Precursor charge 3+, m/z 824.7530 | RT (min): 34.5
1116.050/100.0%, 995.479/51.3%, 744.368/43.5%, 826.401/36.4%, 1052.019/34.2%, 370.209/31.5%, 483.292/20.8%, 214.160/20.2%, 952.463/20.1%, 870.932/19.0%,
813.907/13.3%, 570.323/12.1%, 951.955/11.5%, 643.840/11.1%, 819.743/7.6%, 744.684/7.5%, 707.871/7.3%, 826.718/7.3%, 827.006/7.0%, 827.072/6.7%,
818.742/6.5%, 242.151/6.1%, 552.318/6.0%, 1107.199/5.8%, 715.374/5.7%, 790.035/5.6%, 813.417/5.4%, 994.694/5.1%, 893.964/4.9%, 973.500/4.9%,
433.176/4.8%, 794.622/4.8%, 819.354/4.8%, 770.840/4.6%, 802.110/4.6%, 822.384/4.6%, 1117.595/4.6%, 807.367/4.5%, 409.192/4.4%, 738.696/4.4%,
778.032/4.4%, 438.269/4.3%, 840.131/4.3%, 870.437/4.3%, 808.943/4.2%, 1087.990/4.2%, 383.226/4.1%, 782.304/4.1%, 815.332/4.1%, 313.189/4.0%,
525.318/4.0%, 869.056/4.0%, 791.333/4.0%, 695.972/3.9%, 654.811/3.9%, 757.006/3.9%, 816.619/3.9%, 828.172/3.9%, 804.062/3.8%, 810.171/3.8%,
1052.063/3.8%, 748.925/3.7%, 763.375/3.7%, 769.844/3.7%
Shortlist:
* [+57.0215]-AIQISYNPDQPSKPNNIESATK, probability 40%
Measured neutral mass: 2471.237 Da
What each peak is: [(1116.050, "y20^2"), (995.479, "y18^2"), (744.368, "y20^3"), (1052.019, "y19^2"), (370.209, "b3"), (483.292, "b4"), (952.463, "y17^2 M+1"), (570.323, "b5"), (951.955, "y17^2"), (818.742, "precursor-H2O^3"), (242.151, "b2"), (552.318, "b5-H2O"), (715.374, "b6-H2O"), (813.417, "y15^2"), (973.500, "y9"), (870.437, "y16^2"), (313.189, "internal PSK")]

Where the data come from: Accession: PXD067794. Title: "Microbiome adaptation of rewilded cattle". Material from Bos taurus was analysed. The study examines the gut microbiome of a herd of rewilded cattle foraging on forest plants, grasses and seaweeds, using metagenomics, metaproteomics and plant DNA sequencing. Faecal samples from one collection period were analysed by metaproteomics to see which forages are digested and how microbial functions look. Sample details: material: feces; setting: rewilded free-ranging herd, forest and coastal foraging; extract: microbial cell protein, in-gel tryptic digest. The proteins underwent trypsin digestion. The mass spectrometer was timsTOF Pro.